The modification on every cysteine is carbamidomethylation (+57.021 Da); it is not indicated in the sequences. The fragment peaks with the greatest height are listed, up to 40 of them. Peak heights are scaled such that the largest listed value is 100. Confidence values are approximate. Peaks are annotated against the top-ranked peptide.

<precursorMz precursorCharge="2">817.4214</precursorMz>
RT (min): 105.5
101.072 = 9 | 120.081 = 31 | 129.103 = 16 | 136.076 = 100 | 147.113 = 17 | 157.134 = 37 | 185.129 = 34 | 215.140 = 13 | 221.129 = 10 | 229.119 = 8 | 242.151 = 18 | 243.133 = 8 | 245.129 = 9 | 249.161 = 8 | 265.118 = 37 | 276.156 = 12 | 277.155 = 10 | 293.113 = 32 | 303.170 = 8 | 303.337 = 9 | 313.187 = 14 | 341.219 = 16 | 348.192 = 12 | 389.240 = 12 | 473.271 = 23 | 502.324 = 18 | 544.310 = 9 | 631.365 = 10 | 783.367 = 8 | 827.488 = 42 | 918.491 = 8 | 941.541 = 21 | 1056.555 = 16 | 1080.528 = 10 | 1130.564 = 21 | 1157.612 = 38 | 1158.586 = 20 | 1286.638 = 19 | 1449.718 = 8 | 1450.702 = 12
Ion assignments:
129.10 → y1-H2O
136.08 → Imm-Y
147.11 → y1
157.13 → a2
185.13 → b2
215.14 → internal EL-CO
229.12 → internal VE
243.13 → internal EL
249.16 → internal LY-CO
265.12 → internal YE-CO
276.16 → y2
277.16 → internal LY
293.11 → internal YE
348.19 → b3
389.24 → y3
502.32 → y4
631.37 → y5
827.49 → y7
1056.56 → y9
1157.61 → y10
1286.64 → y11
1449.72 → y12
Suggested sequence: ALYETDNPVELLEK
Match confidence: 99%
PTMs: none; Elemental formula: C73H116N16O26; Monoisotopic mass: 1632.8247 Da; Share of listed intensity explained: 66%; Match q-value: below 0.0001; Observed mass: 1632.828 Da; Order not fixed by the main ion series: A1-L2, D6-N7, P8-V9

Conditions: Cleavage enzyme: trypsin. Dissociation method: HCD.